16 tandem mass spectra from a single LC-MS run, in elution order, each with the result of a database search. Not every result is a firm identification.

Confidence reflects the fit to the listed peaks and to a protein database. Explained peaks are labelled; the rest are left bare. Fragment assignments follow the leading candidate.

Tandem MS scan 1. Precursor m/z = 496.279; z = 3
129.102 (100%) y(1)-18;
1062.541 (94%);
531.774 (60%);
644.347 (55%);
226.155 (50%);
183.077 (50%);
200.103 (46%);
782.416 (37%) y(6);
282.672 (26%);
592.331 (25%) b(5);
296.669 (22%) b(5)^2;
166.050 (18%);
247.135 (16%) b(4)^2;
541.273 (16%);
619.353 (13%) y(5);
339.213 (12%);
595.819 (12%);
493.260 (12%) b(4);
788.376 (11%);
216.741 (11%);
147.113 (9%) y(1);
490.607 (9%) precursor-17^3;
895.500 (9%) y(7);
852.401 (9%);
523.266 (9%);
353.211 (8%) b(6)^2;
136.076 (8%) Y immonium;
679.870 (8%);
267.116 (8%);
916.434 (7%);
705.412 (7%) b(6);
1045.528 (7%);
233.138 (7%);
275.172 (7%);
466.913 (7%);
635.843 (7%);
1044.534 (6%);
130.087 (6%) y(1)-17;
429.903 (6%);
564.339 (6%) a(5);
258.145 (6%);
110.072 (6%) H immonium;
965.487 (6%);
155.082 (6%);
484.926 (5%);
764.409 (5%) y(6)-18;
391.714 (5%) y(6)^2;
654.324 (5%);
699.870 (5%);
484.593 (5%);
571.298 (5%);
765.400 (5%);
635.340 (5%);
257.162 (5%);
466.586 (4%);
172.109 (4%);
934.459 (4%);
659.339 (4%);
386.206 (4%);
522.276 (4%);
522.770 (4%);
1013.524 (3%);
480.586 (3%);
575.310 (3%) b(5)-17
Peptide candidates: {"HRAQVIYTRNTK": "90%"}
Calculated monoisotopic mass: 1485.8164 Da | Neutral mass: 1485.815 Da

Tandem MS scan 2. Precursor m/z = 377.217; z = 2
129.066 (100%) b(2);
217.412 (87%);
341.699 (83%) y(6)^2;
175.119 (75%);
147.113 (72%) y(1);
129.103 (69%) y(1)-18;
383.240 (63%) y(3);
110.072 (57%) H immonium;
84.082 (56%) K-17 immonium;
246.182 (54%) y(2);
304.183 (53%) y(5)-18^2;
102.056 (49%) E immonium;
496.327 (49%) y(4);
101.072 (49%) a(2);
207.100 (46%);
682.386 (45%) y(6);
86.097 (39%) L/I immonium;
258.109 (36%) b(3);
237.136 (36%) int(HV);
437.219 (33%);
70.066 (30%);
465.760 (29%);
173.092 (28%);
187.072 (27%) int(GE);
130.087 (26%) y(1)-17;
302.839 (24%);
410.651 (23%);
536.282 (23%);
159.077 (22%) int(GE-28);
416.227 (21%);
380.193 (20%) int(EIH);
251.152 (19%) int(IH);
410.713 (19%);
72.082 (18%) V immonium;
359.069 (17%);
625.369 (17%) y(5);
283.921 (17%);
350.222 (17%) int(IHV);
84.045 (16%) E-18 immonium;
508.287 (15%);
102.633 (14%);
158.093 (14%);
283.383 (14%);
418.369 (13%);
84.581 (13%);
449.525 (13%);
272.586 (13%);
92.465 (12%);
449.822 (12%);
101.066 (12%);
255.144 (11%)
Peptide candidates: {"AGEIHVK": "99%"}
Calculated monoisotopic mass: 752.4181 Da | Neutral mass: 752.419 Da

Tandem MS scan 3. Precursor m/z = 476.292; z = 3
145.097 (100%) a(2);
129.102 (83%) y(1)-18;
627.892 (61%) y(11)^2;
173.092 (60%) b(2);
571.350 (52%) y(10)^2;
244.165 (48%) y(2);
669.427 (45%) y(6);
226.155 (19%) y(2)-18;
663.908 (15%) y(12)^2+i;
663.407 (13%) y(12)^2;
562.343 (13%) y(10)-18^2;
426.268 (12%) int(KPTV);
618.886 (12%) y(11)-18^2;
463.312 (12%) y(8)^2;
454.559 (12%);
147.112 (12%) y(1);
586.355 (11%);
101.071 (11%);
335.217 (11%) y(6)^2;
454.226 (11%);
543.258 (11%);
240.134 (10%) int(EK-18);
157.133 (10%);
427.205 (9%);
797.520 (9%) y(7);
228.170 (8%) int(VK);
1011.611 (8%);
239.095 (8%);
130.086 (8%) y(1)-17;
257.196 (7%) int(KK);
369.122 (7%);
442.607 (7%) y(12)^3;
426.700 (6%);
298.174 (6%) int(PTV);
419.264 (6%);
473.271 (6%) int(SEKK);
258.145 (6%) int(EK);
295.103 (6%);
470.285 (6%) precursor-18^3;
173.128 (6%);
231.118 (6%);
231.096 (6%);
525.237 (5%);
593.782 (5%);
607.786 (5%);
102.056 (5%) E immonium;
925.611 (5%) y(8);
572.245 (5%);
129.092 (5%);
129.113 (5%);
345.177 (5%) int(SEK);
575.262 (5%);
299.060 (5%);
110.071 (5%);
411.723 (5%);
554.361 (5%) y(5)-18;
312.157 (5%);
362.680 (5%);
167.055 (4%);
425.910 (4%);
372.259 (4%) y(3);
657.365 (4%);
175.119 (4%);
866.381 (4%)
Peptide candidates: {"TALSEKKPTVKPK": "99%"}
Calculated monoisotopic mass: 1425.8555 Da | Neutral mass: 1425.854 Da

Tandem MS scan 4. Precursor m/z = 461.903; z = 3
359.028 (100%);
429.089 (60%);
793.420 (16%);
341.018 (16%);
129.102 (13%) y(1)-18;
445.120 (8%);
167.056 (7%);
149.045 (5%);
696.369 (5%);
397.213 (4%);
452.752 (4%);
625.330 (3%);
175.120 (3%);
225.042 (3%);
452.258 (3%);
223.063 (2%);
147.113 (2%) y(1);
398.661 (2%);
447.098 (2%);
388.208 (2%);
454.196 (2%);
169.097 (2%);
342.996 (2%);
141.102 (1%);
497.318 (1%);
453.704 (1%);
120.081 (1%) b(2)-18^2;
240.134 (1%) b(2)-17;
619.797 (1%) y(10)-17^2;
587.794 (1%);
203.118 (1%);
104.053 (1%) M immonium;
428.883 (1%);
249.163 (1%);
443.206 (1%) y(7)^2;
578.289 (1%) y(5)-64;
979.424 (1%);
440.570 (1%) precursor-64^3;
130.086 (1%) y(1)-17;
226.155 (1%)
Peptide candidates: {"KQLEKDFNSM[Oxidation]K": "60%"}
Neutral mass: 1382.687 Da

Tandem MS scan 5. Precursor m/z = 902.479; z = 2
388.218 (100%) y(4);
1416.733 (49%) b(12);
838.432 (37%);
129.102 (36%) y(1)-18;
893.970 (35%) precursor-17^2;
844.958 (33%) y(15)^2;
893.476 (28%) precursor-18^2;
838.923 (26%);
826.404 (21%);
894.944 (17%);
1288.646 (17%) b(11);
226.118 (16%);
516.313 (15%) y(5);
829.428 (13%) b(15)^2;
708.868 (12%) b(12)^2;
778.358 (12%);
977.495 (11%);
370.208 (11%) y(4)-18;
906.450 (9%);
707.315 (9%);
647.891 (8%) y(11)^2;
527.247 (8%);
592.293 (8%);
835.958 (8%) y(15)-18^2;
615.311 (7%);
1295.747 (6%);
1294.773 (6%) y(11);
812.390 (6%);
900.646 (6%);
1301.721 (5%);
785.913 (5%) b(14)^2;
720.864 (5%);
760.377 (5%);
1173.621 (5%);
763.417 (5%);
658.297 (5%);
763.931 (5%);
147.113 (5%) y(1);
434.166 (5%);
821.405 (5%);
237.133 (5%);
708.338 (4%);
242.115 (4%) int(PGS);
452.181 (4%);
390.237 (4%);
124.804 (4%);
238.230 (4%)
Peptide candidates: {"DYGSSPLHRFKKPGSK": "90%"}
Calculated monoisotopic mass: 1802.9428 Da | Neutral mass: 1802.943 Da

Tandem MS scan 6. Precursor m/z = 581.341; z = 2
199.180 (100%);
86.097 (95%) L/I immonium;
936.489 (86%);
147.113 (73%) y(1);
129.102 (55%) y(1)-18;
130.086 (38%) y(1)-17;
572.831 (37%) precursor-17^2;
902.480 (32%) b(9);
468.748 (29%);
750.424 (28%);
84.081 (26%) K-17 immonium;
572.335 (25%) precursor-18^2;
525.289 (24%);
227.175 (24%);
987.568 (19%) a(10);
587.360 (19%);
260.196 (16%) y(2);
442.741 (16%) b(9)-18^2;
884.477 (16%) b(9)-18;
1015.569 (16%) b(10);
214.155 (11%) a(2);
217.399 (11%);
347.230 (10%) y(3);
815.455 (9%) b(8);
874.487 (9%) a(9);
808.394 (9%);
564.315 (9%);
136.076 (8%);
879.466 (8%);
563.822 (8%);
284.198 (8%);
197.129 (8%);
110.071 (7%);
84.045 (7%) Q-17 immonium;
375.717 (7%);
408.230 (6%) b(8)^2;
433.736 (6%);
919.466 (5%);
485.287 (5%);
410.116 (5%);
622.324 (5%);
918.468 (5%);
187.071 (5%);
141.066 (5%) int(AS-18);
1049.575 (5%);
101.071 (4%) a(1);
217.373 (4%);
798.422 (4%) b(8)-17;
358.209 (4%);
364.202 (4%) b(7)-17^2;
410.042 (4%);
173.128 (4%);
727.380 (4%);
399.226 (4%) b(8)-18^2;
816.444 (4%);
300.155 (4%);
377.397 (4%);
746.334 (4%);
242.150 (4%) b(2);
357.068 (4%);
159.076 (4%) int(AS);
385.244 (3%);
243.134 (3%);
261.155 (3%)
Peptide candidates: {"QLARFAGASIK": "90%"}
Calculated monoisotopic mass: 1160.6666 Da | Neutral mass: 1160.667 Da
Probably co-isolated: LIGEYGLRNK (2+, m/z 581.83): 227.175: b(2), 261.155: y(2), 284.198: b(3), 587.360: y(5), 750.424: y(6), 879.466: y(7), 936.489: y(8), 1049.575: y(9)

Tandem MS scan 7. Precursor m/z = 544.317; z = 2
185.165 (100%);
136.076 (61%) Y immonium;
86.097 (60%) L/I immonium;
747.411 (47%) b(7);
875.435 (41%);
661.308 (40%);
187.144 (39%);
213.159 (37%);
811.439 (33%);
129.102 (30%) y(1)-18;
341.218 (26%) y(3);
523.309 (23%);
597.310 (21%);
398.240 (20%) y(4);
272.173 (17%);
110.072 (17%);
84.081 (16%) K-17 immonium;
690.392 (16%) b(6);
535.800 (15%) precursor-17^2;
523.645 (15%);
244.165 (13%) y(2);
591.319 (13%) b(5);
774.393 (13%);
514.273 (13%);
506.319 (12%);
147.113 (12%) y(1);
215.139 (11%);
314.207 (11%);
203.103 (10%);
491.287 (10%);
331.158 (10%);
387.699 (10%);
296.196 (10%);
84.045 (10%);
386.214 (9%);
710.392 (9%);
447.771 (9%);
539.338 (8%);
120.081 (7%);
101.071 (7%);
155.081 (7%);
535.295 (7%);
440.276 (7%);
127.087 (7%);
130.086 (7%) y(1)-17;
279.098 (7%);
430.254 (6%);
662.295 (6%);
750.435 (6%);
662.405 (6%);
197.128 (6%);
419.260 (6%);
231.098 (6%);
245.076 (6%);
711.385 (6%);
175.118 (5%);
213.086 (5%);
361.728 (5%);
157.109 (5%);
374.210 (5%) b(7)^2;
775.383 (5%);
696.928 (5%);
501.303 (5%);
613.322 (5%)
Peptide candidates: {"RYSLAVGPPK": "99%"}
Calculated monoisotopic mass: 1086.6186 Da | Neutral mass: 1086.619 Da

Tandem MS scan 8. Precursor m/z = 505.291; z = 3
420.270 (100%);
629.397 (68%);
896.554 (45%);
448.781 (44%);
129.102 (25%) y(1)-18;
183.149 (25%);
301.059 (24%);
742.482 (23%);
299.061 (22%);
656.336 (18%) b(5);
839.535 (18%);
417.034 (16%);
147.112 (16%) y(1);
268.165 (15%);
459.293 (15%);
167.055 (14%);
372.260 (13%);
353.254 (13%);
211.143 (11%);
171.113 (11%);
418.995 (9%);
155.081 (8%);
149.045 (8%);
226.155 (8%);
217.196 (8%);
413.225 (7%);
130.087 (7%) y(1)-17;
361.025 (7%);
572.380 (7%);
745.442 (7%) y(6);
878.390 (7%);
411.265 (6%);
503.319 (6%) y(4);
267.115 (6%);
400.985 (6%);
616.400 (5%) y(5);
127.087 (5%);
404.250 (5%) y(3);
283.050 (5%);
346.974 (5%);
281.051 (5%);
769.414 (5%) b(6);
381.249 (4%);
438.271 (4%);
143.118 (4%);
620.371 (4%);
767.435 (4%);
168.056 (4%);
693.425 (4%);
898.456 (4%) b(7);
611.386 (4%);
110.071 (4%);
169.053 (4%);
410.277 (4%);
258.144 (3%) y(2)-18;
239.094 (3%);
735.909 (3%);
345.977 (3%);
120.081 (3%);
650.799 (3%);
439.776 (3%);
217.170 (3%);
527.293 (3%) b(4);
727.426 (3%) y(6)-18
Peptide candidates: {"QRLEEIEIVKEK": "90%"}
Calculated monoisotopic mass: 1512.8512 Da | Neutral mass: 1512.851 Da
Probably co-isolated: IGPLGLSPKK (2+, m/z 505.32): 171.113: b(2), 268.165: b(3), 372.260: y(3), 381.249: b(4), 438.271: b(5), 459.293: y(4), 629.397: y(6), 742.482: y(7), 839.535: y(8), 896.554: y(9)

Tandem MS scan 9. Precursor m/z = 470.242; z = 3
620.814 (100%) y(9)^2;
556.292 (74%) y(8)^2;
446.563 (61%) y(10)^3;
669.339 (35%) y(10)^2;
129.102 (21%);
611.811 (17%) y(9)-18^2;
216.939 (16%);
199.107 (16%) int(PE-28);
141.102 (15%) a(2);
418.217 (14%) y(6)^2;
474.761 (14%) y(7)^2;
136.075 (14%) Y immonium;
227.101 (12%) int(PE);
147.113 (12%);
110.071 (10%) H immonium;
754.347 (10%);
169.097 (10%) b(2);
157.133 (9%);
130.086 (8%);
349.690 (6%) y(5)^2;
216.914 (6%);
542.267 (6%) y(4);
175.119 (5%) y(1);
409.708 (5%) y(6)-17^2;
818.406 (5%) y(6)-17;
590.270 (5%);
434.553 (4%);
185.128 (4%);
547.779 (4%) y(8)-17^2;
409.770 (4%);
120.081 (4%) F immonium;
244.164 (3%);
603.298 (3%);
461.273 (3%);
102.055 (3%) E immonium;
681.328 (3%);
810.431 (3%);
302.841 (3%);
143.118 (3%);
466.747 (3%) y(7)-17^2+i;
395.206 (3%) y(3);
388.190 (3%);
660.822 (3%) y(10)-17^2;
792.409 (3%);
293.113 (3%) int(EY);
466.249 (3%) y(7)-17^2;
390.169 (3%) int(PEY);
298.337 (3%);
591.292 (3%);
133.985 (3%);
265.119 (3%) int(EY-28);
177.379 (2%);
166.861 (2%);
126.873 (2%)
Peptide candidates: {"APEYLHRFYGR": "99%"}
Calculated monoisotopic mass: 1407.7048 Da | Neutral mass: 1407.704 Da

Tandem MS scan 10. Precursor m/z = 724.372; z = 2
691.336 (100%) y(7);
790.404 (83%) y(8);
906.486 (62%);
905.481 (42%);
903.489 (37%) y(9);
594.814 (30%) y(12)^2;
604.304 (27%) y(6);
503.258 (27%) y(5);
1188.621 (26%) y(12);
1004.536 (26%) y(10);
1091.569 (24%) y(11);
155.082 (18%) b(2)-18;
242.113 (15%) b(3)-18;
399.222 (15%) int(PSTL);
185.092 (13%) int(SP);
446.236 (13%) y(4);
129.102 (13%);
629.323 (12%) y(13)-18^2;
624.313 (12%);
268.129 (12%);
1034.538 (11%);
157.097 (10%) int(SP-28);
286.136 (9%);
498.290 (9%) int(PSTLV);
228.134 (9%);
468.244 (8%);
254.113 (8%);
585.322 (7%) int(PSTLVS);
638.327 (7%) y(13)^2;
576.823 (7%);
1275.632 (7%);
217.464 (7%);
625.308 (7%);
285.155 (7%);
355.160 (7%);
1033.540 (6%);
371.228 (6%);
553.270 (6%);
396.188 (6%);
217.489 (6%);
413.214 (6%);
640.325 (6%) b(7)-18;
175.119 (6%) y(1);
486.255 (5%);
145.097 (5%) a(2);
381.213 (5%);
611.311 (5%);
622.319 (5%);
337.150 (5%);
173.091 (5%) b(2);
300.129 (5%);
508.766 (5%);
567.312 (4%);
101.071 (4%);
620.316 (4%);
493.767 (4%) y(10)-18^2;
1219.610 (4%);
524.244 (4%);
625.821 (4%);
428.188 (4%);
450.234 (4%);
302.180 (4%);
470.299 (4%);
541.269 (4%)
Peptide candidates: {"ATSPSTLVSTGPSSR": "99%"}
Calculated monoisotopic mass: 1446.7314 Da | Neutral mass: 1446.729 Da

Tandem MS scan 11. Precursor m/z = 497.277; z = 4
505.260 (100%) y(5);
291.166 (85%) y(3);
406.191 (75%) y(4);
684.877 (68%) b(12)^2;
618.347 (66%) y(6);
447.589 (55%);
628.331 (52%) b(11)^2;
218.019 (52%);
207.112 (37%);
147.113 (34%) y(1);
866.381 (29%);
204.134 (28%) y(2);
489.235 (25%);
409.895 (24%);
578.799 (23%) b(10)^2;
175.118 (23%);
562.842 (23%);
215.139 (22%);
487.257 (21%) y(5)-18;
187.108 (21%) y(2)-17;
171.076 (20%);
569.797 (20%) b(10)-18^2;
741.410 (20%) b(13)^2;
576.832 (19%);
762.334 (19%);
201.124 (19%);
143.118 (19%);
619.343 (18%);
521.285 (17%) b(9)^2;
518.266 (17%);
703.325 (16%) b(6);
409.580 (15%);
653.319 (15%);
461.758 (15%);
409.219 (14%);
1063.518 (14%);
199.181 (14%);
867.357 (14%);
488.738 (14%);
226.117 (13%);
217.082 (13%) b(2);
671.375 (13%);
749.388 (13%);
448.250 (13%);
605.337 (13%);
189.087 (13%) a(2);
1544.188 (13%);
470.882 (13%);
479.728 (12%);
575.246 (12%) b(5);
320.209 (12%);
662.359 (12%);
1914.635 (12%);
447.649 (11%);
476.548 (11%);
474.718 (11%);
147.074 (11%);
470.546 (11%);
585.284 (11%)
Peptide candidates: {"TDSRDKPLKDVIIVDSGK": "99%"}
Calculated monoisotopic mass: 1985.0793 Da | Neutral mass: 1985.079 Da

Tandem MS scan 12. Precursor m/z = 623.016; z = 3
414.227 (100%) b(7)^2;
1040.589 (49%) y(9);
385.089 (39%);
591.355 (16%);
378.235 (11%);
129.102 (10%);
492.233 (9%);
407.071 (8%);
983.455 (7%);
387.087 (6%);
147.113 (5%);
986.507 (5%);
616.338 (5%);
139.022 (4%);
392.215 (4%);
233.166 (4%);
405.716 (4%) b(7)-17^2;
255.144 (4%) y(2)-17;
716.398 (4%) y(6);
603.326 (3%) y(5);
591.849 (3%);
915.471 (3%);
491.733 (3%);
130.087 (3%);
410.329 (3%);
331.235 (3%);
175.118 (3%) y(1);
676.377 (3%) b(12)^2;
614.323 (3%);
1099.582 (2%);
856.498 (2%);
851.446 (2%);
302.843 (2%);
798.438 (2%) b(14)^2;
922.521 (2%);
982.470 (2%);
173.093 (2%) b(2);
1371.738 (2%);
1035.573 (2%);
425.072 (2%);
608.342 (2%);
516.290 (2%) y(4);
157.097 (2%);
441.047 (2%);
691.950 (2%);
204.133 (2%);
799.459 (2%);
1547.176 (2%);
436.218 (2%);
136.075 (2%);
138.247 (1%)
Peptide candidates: {"TAVRRQDPQVLSPFPR": "90%"}
Calculated monoisotopic mass: 1866.0224 Da | Neutral mass: 1866.026 Da

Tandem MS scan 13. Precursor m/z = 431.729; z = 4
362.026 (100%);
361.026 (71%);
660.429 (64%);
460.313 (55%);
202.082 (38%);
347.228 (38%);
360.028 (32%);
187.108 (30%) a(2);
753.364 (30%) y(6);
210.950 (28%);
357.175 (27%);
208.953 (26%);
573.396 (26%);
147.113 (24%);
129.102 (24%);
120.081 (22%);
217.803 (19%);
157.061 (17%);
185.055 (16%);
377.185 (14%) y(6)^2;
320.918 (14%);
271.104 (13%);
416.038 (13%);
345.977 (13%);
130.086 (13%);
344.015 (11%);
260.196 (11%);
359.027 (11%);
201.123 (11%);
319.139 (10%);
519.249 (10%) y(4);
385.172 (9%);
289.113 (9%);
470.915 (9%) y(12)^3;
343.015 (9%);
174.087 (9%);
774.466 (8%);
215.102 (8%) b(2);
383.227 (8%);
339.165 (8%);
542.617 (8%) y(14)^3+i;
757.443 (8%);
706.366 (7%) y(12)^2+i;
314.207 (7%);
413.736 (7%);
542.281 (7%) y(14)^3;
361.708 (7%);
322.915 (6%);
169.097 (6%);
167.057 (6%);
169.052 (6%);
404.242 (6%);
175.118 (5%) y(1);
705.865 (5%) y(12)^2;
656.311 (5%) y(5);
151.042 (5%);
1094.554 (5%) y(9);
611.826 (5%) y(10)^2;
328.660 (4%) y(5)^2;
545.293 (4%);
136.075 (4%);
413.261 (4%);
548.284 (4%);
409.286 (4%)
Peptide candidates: {"VDVSTKDLLPHQESR": "90%"}
Calculated monoisotopic mass: 1722.8901 Da | Neutral mass: 1722.887 Da

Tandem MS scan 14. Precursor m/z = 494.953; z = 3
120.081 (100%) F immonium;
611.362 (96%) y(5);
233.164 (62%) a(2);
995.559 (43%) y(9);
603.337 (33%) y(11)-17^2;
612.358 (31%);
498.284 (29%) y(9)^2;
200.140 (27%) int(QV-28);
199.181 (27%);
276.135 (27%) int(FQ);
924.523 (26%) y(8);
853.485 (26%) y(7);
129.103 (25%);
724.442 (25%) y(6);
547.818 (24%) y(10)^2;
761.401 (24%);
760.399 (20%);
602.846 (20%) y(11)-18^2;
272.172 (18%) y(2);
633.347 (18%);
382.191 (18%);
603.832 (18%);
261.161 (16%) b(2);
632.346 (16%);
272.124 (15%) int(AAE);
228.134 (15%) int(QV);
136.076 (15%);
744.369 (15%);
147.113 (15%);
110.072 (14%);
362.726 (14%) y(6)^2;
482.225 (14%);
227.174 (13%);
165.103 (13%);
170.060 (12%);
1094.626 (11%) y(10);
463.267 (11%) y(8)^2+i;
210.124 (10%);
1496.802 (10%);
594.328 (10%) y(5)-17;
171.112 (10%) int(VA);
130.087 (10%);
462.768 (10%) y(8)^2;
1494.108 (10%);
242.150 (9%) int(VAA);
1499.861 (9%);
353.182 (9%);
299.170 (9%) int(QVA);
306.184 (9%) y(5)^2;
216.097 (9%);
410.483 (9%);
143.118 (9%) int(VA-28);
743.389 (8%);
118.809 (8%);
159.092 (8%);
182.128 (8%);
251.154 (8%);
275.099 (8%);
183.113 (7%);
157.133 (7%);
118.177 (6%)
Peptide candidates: {"LFQVAAELPKNPR": "99%"}
Calculated monoisotopic mass: 1481.8354 Da | Neutral mass: 1481.837 Da

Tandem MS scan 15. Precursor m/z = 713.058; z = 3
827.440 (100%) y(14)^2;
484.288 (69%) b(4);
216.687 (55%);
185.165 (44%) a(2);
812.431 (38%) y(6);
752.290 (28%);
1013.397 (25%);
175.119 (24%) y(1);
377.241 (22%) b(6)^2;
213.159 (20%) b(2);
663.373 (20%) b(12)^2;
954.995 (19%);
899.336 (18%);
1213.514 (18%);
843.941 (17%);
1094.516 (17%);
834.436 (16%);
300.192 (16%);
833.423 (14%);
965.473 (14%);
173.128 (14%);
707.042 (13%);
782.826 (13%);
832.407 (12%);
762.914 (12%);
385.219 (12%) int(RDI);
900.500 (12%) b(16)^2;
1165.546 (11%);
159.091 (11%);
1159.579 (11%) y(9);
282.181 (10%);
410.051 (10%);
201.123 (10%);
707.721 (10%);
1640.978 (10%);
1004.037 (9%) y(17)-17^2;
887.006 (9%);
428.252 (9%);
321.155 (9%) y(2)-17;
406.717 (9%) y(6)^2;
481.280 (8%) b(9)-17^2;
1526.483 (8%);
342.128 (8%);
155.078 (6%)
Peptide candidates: {"IVRDIRPGAAFEPTYIYR": "90%"}
Calculated monoisotopic mass: 2136.1480 Da | Neutral mass: 2136.152 Da

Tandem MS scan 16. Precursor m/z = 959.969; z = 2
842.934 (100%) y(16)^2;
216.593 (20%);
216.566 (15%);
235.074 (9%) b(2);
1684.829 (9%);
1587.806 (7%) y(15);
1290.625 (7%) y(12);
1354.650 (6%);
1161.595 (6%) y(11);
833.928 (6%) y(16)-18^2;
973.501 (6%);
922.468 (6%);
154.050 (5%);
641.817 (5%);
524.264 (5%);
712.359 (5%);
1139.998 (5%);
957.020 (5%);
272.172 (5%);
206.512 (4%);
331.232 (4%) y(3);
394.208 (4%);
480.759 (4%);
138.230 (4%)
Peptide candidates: {"SM[Oxidation]PPSLETSPITDTDLAK": "90%"}
Calculated monoisotopic mass: 1917.9241 Da | Neutral mass: 1917.923 Da

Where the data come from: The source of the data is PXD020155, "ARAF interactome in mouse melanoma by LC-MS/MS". Taxonomy: Mus musculus. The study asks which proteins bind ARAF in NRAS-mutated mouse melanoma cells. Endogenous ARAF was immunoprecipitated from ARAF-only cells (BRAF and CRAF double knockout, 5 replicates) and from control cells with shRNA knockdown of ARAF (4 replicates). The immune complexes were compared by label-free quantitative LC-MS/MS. Conditions of this sample: strain: NRAS-mutated mouse melanoma cells; material: cultured melanoma cells; medium: HAM F-12 with 10% fetal bovine serum; extract: anti-ARAF immunoprecipitation, on-bead tryptic digest. Proteins were proteolysed with trypsin. Mass spectrometer Q Exactive HF-X, fragmentation HCD.